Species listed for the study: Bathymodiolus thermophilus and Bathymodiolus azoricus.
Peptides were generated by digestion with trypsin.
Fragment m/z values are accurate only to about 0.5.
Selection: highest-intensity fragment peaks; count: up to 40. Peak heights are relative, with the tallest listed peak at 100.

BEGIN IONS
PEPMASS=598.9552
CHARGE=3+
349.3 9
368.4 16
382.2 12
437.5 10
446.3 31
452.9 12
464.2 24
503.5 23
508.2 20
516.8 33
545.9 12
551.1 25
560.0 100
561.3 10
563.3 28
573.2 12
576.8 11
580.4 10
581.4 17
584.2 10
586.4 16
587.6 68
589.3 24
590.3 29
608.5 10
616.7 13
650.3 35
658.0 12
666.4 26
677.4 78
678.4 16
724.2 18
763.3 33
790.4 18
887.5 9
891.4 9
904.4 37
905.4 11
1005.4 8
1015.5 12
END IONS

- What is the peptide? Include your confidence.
  DSKGDFIQNLNVDSDK
ID confidence: confident
Also possible: none

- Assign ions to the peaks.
  - 349.3: y(3)
- 382.2: b(7)++
- 446.3: b(8)++
- 452.9: y(8)++
- 464.2: y(4)
- 503.5: b(9)++
- 516.8: y(9)++
- 560.0: b(10)++
- 563.3: y(5)
- 616.7: b(11)++
- 650.3: b(6)
- 666.4: b(12)++
- 677.4: y(6)
- 678.4: y(6) iso1
- 724.2: b(13)++ or y(13)-H2O++
- 763.3: b(7)
- 790.4: y(7)
- 887.5: y(8)-NH3
- 891.4: b(8)
- 904.4: y(8)
- 905.4: y(8) iso1
- 1005.4: b(9)
- 1015.5: y(9)-NH3

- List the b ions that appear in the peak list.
  b6, b7, b8, b9, b10, b11 and b12.

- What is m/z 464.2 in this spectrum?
  m/z 464.2 is due to y(4), that is, the last 4 residues (DSDK), charge 1+.

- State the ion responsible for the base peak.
  The peak at m/z 560.0 is b(10)++: the first 10 residues (DSKGDFIQNL), charge 2+.